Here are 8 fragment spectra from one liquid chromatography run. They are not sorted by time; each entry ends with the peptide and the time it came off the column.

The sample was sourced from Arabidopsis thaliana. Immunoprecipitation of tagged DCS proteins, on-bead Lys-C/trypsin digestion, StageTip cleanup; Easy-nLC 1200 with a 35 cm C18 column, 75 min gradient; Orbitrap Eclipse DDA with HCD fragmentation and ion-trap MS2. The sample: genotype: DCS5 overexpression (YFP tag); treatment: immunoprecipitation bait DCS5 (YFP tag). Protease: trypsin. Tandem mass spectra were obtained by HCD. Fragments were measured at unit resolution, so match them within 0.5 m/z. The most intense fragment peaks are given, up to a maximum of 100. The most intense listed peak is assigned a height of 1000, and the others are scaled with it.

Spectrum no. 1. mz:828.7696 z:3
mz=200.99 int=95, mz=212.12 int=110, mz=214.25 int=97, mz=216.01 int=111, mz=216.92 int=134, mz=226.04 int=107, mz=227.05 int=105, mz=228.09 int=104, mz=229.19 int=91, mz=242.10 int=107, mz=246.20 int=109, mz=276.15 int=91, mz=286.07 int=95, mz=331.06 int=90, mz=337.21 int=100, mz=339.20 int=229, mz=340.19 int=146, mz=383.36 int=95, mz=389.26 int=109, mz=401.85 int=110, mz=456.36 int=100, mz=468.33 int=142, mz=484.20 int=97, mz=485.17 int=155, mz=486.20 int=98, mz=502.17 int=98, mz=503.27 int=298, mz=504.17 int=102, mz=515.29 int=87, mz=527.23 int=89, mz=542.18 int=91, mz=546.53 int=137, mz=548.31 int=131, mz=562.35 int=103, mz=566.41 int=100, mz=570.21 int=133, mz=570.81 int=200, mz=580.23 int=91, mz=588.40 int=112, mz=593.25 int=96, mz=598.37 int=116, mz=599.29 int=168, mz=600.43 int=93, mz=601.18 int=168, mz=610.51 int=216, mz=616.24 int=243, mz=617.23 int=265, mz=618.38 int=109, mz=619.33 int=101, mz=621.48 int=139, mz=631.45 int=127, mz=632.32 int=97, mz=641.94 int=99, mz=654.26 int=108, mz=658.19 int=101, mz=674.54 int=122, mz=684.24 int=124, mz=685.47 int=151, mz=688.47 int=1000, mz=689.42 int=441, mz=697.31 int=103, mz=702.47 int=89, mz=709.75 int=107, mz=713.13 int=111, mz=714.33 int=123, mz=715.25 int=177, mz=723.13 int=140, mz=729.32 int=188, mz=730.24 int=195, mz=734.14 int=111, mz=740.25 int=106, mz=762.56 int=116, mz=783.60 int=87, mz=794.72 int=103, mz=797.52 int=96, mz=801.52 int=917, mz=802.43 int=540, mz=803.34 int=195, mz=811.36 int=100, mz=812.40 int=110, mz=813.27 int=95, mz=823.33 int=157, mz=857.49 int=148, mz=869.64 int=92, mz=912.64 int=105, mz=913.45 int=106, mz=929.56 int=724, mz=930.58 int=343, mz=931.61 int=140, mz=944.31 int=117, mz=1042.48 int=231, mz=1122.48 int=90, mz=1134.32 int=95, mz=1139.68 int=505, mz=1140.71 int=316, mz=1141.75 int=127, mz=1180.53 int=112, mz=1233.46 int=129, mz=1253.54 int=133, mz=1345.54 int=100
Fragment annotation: [(276.15, "y2"), (286.07, "b3-H2O"), (389.26, "y3"), (485.17, "b5-H2O"), (503.27, "b5"), (504.17, "b5 M+1"), (599.29, "b6-NH3"), (616.24, "b6 or b12(2+)"), (631.45, "y5"), (688.47, "y6"), (689.42, "y6 M+1"), (729.32, "b7"), (801.52, "y7"), (802.43, "y7 M+1"), (857.49, "b8"), (929.56, "y8"), (930.58, "y8 M+1"), (1139.68, "y10"), (1140.71, "y10 M+1"), (1345.54, "b13")]
Suggested sequence: TDSQALLQSSAENPLQIGELLTR
Chance of being right: 99%
tR = 79.9 min

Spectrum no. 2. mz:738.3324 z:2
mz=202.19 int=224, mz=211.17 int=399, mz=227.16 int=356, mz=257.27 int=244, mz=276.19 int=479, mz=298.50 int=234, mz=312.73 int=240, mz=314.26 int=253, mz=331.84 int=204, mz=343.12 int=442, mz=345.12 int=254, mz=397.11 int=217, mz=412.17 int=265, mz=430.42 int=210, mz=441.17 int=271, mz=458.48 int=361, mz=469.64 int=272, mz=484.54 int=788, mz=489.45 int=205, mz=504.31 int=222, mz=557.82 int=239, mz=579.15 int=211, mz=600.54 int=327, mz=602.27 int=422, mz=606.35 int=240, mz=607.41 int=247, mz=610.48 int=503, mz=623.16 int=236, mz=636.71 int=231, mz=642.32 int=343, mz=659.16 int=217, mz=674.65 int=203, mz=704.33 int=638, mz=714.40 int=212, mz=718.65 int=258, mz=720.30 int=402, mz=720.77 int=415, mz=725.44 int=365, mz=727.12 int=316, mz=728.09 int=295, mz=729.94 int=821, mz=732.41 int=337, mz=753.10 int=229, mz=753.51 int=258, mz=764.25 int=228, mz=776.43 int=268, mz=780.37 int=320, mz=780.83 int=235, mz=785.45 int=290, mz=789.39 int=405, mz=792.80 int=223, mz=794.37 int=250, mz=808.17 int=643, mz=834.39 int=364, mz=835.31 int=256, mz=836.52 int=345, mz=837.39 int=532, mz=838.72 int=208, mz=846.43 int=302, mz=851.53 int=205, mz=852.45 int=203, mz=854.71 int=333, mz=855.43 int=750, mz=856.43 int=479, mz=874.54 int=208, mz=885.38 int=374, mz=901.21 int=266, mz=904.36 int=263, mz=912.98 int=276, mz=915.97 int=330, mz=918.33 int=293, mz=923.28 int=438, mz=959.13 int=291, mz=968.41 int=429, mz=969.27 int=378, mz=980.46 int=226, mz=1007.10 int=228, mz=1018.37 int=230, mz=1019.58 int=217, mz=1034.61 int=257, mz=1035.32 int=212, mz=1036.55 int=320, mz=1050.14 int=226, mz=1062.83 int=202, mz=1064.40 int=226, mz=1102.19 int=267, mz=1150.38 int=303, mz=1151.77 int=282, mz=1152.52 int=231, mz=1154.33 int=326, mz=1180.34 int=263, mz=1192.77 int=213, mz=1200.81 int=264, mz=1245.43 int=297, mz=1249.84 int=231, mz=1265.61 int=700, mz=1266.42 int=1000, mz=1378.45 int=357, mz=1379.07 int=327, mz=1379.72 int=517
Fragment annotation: [(211.17, "b2"), (276.19, "y2"), (441.17, "b4"), (607.41, "y5"), (642.32, "b6"), (720.30, "y6"), (834.39, "y7"), (1150.38, "y10"), (1265.61, "y11"), (1378.45, "y12")]
Suggested sequence: PLDDNSNITDDTR
Chance of being right: 99%
tR = 58.1 min

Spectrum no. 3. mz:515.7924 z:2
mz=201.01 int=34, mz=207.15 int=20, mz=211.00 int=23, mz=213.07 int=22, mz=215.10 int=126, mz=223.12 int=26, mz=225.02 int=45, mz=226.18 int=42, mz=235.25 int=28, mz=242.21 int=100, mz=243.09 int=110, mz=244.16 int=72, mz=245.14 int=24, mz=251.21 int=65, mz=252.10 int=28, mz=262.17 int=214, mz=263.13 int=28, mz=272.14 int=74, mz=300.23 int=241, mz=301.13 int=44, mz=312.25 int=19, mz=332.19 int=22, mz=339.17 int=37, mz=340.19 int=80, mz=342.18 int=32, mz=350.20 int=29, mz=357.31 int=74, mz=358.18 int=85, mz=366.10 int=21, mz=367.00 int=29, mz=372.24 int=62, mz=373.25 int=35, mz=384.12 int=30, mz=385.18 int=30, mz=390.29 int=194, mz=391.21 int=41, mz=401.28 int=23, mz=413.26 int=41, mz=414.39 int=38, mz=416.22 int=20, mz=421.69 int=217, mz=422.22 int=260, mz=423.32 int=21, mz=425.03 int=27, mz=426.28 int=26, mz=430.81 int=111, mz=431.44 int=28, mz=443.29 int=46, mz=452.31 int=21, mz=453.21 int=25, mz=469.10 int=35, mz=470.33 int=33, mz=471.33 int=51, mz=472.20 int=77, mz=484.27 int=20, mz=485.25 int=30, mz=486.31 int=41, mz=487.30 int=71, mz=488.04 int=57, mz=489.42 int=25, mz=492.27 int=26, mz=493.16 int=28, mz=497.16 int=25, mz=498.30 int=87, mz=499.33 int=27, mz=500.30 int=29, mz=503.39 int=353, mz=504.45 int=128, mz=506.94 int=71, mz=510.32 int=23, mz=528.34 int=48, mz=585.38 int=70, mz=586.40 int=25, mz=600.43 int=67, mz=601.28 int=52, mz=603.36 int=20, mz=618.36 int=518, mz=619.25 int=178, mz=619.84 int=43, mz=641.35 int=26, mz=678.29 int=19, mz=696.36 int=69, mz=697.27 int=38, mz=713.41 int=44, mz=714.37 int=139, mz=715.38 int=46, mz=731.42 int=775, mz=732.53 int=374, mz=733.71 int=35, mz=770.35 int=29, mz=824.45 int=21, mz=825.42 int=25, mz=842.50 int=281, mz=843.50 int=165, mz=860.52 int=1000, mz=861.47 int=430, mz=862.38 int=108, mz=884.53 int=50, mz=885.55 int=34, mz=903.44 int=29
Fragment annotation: [(262.17, "y2"), (300.23, "b3"), (372.24, "y3-H2O"), (390.29, "y3"), (391.21, "y3 M+1"), (413.26, "b4"), (430.81, "y7(2+)"), (486.31, "y4-NH3"), (503.39, "y4"), (504.45, "y4 M+1"), (510.32, "b5-H2O"), (528.34, "b5"), (618.36, "y5"), (619.25, "y5 M+1"), (641.35, "b6"), (713.41, "y6-H2O"), (714.37, "y6-NH3"), (715.38, "y6-NH3 M+1"), (731.42, "y6"), (732.53, "y6 M+1"), (842.50, "y7-H2O"), (860.52, "y7"), (861.47, "y7 M+1"), (884.53, "b8"), (885.55, "b8 M+1")]
Suggested sequence: GLELDLKDK
Chance of being right: 99%
tR = 40.8 min

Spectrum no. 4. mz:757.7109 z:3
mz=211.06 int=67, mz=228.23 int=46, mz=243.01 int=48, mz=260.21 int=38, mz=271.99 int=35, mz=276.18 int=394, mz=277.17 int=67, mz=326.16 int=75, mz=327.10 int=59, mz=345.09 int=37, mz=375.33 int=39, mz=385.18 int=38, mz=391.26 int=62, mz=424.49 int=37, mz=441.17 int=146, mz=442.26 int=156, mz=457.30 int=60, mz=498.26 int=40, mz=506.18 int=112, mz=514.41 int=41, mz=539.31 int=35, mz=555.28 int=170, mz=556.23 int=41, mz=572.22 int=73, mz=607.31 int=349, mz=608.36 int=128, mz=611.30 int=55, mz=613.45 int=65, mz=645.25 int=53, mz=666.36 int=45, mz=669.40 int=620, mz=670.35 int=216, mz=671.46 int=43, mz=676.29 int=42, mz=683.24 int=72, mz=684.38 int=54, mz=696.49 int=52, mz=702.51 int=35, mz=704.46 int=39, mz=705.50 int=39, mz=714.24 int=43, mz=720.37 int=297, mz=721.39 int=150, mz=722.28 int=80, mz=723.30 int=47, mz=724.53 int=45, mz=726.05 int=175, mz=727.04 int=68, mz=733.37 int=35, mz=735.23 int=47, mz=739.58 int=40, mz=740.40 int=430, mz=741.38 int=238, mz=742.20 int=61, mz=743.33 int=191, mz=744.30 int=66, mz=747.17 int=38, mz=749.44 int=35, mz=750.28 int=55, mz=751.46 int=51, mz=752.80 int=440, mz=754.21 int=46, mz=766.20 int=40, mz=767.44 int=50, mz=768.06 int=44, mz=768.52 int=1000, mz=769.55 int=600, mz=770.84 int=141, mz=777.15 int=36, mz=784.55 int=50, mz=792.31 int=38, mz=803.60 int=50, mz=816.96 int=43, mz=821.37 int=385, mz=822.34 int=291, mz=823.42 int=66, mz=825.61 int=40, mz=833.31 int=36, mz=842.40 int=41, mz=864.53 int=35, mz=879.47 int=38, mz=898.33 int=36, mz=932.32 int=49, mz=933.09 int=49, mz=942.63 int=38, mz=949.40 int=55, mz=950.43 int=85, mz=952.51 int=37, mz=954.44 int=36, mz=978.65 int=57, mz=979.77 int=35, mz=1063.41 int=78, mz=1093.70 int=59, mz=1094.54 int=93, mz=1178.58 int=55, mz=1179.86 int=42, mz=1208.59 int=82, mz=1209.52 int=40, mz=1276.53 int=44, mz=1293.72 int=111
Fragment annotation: [(228.23, "a2"), (276.18, "y2"), (391.26, "y3"), (442.26, "b4"), (506.18, "y4"), (555.28, "b5"), (556.23, "b5 M+1"), (607.31, "y5"), (608.36, "y5 M+1"), (669.40, "b6"), (670.35, "b6 M+1"), (720.37, "y6"), (721.39, "y6 M+1"), (726.05, "b13(2+)"), (743.33, "y13-H2O(2+)"), (752.80, "y13(2+)"), (768.52, "b7"), (769.55, "b7 M+1"), (821.37, "y7"), (949.40, "y8"), (978.65, "b9"), (979.77, "b9 M+1"), (1093.70, "b10"), (1178.58, "y10"), (1208.59, "b11"), (1209.52, "b11 M+1"), (1293.72, "y11")]
Suggested sequence: VRADLNVPLDDNQTITDDTR
Chance of being right: 99%
tR = 50.8 min

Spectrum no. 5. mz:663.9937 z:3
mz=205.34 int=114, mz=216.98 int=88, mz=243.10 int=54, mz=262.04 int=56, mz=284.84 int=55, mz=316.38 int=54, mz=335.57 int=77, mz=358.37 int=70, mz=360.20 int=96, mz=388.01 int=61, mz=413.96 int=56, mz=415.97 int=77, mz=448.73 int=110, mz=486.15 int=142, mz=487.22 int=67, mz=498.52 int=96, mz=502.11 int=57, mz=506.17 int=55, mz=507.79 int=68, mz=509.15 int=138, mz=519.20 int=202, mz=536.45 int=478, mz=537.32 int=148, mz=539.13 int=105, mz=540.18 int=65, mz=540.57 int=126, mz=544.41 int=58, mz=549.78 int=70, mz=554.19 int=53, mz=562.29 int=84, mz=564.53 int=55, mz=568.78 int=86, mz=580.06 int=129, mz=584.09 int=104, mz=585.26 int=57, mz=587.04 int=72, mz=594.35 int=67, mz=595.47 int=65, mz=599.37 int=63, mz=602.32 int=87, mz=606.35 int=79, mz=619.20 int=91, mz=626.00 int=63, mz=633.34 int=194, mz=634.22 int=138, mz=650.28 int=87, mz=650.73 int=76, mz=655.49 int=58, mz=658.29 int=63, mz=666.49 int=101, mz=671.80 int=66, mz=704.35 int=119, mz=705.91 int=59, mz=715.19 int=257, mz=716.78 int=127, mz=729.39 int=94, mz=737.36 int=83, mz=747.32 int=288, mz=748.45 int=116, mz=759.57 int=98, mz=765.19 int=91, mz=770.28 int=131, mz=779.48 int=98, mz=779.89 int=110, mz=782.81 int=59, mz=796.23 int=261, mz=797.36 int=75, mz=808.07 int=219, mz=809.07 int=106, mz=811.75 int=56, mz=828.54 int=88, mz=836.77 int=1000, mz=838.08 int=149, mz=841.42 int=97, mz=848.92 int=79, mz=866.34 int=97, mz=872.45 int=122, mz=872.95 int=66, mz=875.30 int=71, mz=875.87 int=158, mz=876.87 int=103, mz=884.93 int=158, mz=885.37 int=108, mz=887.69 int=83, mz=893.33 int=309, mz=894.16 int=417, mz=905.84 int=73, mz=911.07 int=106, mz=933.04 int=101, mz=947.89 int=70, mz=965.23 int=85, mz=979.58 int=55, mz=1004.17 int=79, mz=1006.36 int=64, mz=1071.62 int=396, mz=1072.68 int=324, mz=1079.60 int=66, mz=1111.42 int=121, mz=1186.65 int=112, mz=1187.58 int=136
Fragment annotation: [(509.15, "b10(2+)"), (519.20, "y4"), (536.45, "y9(2+)"), (562.29, "b6"), (634.22, "y5"), (650.28, "y11(2+)"), (747.32, "y6"), (748.45, "y6 M+1"), (779.89, "y13(2+)"), (808.07, "y14(2+)"), (836.77, "y15(2+)"), (893.33, "y16(2+)"), (1071.62, "y9"), (1072.68, "y9 M+1"), (1186.65, "y10")]
Suggested sequence: GFNGGEEIDPVKLDGTWR
Chance of being right: 99%
tR = 59.5 min

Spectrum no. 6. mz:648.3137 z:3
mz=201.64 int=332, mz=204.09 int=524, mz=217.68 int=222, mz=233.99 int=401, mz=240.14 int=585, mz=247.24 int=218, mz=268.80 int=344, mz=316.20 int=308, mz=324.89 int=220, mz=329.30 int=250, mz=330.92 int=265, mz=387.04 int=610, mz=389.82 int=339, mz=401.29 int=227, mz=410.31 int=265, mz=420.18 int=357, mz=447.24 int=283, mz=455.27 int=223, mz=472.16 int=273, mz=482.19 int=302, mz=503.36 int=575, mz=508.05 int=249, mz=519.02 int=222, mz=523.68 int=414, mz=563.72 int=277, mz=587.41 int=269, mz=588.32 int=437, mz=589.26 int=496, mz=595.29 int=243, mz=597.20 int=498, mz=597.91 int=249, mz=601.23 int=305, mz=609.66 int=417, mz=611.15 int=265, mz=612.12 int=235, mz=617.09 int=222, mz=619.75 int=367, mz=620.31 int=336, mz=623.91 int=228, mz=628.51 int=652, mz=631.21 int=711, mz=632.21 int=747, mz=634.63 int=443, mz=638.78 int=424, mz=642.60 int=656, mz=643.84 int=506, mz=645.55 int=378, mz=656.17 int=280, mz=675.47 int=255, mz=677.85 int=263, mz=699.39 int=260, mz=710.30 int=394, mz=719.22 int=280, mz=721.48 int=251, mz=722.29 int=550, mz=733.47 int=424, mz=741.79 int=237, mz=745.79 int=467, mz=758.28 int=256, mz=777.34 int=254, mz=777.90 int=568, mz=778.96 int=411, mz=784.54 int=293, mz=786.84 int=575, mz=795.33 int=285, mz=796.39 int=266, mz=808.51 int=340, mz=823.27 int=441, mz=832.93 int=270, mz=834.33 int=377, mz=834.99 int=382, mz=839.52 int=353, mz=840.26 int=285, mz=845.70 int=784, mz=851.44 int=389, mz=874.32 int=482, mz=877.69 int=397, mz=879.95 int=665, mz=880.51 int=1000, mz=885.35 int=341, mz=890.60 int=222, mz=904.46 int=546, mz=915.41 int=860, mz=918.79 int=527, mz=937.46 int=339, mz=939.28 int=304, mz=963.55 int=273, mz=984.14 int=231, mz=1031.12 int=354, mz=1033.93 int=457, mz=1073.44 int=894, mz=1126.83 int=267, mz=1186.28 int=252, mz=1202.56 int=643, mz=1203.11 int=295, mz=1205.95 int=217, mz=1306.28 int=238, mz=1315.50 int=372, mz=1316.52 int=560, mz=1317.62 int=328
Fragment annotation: [(204.09, "y2"), (472.16, "a5"), (482.19, "y4"), (597.20, "y5"), (642.60, "precursor-H2O(3+)"), (710.30, "y6"), (722.29, "y12(2+)"), (786.84, "y13(2+)"), (879.95, "y15(2+)"), (915.41, "y16(2+)"), (1073.44, "y9"), (1202.56, "y10"), (1315.50, "y11")]
Suggested sequence: IAADEKIESFELDYDGK
Chance of being right: 99%
tR = 55.3 min

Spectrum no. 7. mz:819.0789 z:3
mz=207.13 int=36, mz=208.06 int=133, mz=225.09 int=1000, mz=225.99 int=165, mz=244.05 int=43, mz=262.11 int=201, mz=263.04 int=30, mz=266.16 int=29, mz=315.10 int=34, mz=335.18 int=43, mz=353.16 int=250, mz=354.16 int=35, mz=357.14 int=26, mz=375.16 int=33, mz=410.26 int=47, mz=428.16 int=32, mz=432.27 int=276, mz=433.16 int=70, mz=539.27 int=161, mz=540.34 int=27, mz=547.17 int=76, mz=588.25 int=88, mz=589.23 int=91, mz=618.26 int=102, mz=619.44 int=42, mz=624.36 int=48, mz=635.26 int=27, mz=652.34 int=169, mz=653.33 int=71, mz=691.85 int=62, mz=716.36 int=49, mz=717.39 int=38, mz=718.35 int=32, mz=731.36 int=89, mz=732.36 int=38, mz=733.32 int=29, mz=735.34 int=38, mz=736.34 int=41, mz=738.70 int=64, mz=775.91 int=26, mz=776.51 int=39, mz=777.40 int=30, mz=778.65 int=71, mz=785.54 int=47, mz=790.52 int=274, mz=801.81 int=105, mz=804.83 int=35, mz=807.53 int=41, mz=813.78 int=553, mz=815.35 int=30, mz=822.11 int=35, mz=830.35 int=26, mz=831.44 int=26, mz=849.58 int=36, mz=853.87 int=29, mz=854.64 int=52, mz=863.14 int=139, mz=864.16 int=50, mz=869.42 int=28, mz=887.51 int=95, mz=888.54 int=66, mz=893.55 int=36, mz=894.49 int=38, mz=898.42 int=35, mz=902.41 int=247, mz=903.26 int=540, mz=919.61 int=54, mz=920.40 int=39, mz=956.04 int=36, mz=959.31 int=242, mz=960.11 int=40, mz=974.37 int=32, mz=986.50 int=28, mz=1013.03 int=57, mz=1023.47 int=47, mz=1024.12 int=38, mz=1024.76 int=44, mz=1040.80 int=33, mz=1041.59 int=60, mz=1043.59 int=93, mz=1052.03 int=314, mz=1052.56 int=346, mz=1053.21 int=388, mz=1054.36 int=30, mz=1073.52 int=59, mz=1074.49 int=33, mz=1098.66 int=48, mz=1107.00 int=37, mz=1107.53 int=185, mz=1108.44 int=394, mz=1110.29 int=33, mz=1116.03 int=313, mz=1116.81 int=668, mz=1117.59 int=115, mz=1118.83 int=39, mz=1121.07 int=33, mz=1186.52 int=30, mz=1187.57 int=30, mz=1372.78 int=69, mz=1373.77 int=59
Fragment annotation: [(207.13, "b2-H2O"), (225.09, "b2"), (262.11, "y2"), (335.18, "b3-H2O"), (353.16, "b3"), (354.16, "b3 M+1"), (410.26, "b4"), (432.27, "y4"), (433.16, "y4 M+1"), (539.27, "b5"), (540.34, "b5 M+1"), (618.26, "y6"), (619.44, "y6 M+1"), (635.26, "b6-NH3"), (652.34, "b6"), (653.33, "b6 M+1"), (691.85, "b12(2+)"), (731.36, "y7"), (735.34, "b13(2+)"), (790.52, "y22(3+)"), (863.14, "b16(2+)"), (887.51, "y9"), (888.54, "y9 M+1"), (902.41, "y17(2+)"), (919.61, "b17(2+)"), (959.31, "y18(2+)"), (986.50, "y10"), (1052.03, "y20(2+)"), (1073.52, "y11"), (1074.49, "y11 M+1"), (1107.53, "y21-NH3(2+) or y21-H2O(2+)"), (1116.03, "y21(2+)")]
Suggested sequence: SHQGEIPYREGQSVGVIADGIDK
Chance of being right: 99%
tR = 46.7 min

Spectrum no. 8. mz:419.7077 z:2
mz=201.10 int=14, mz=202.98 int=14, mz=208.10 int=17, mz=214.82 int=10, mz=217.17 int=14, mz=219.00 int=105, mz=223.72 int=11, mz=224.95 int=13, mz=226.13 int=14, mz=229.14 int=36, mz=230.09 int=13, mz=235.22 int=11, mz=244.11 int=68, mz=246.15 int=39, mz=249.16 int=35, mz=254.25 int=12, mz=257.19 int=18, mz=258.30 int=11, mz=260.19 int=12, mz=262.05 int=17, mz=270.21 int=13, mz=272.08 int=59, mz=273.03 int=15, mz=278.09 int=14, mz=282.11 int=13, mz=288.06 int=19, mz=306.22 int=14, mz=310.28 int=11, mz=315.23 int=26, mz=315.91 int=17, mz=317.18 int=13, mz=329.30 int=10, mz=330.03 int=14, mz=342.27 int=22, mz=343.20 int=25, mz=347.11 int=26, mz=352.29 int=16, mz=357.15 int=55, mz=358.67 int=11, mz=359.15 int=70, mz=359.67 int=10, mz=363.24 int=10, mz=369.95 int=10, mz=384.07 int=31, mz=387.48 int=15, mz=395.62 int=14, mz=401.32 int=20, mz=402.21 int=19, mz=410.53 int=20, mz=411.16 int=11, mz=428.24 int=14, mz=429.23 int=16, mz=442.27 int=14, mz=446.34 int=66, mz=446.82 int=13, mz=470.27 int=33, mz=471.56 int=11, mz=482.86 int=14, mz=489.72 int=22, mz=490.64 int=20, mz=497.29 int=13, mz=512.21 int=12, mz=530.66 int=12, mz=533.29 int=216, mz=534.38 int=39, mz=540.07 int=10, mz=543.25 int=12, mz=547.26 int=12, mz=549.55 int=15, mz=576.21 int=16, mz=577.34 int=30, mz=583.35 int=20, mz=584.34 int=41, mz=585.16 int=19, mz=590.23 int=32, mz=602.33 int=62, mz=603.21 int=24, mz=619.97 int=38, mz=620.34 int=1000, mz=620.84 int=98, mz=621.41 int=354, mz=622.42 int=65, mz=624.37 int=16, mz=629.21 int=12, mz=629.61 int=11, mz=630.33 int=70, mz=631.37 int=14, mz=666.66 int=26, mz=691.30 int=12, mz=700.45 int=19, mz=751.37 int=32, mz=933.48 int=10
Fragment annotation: [(219.00, "b2"), (229.14, "y2-NH3"), (246.15, "y2"), (342.27, "y3-NH3"), (359.15, "y3"), (446.34, "y4"), (533.29, "y5"), (534.38, "y5 M+1"), (602.33, "y6-H2O"), (620.34, "y6"), (751.37, "y7")]
Suggested sequence: SMSSSLAR
Chance of being right: 99%
tR = 25.0 min